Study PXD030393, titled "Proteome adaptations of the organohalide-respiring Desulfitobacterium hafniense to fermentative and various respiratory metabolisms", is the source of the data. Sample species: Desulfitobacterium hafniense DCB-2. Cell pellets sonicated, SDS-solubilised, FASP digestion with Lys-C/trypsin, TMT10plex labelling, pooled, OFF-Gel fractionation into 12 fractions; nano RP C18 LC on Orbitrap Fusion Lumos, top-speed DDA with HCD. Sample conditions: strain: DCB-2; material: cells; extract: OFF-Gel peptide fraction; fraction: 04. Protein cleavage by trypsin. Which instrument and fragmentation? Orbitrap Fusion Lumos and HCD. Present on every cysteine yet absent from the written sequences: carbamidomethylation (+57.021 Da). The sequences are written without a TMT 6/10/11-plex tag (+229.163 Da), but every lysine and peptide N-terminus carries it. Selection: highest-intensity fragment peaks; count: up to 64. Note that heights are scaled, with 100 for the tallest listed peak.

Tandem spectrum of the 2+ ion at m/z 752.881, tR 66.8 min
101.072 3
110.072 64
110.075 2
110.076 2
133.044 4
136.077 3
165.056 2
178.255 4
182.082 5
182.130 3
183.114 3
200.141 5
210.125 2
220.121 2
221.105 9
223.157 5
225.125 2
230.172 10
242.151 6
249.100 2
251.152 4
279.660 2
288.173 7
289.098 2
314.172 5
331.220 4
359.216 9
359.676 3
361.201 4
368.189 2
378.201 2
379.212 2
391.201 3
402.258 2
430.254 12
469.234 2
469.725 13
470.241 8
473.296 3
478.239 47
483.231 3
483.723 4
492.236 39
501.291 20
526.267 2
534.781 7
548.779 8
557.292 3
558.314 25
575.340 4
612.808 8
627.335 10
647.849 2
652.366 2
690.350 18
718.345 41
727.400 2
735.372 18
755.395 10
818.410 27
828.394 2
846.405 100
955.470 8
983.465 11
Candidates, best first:
1. EAAGCQHIQVY, probability 99%
Monoisotopic mass: 1503.7343 Da; Bond coverage: 10 of 10; Protein's organism: Desulfitobacterium hafniense; Observed mass: 1503.747 Da; Cleavage: one end was not made by the enzyme; Order taken from the database: none
Matched peaks: 101.07 -> Imm-Q, 110.07 -> Imm-H, 133.04 -> Imm-C(cam), 136.08 -> Imm-Y, 182.08 -> y1, 223.16 -> internal HI-CO, 230.17 -> tag ion, 242.15 -> internal IQ, 251.15 -> internal HI, 289.10 -> internal CQ, 331.22 -> a1, 359.22 -> b1, 379.21 -> internal QHI, 391.20 -> y3-H2O, 402.26 -> a2, 430.25 -> b2, 473.30 -> a3, 483.23 -> b7-H2O++, 483.72 -> b7-NH3++, 492.24 -> b7++, 501.29 -> b3, 548.78 -> b8++, 558.31 -> b4, 612.81 -> b9++, 690.35 -> a5, 718.35 -> b5, 818.41 -> a6, 828.39 -> b6-H2O, 846.41 -> b6, 955.47 -> a7, 983.47 -> b7